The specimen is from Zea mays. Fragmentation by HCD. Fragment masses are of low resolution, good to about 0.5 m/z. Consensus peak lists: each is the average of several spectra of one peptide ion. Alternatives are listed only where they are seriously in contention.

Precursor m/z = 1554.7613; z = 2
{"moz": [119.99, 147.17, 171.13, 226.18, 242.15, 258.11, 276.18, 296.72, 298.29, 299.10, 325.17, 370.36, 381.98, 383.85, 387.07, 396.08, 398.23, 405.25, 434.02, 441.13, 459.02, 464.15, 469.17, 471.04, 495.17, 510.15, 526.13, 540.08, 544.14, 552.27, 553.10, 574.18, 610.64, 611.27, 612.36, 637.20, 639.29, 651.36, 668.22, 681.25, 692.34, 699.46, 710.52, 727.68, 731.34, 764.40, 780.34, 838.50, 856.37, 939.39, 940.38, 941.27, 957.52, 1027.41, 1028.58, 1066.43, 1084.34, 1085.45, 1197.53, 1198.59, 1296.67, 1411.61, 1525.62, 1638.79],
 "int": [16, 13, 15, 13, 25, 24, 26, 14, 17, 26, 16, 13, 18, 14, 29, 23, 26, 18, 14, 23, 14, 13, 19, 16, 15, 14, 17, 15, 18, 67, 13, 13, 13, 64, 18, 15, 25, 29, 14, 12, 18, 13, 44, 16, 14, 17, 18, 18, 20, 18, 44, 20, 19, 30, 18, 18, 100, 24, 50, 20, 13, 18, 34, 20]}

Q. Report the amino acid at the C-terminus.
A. Lysine (K).

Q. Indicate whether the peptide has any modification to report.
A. Yes: carbamidomethylation on C24.

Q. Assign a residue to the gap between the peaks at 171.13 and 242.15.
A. It works out to 71.02, which fits alanine (A) (residue mass 71.04).

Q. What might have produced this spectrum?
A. VAAATGGTVQTSVNNVINDVLGSC[+57.0215]EVFEEK (prob. 99%)

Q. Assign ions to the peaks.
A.
immonium F	119.99
y1	147.17
b2	171.13
b3	242.15
y2-H2O	258.11
y2	276.18
y3	405.25
y4	552.27
y4 isotope	553.10
b8-H2O	611.27
b8-H2O isotope	612.36
y5	651.36
y6	780.34
b10-H2O	838.50
b10	856.37
b11-H2O	939.39
y7	940.38
y7 isotope	941.27
b11	957.52
y8	1027.41
y8 isotope	1028.58
y9-H2O	1066.43
y9	1084.34
y9 isotope	1085.45
y10	1197.53
y10 isotope	1198.59
y11	1296.67
y12	1411.61
y13	1525.62
y14	1638.79

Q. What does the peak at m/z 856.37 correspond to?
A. Ion: b10. m/z: 856.37. Corresponds to the first 10 residues (VAAATGGTVQ), charge 1+.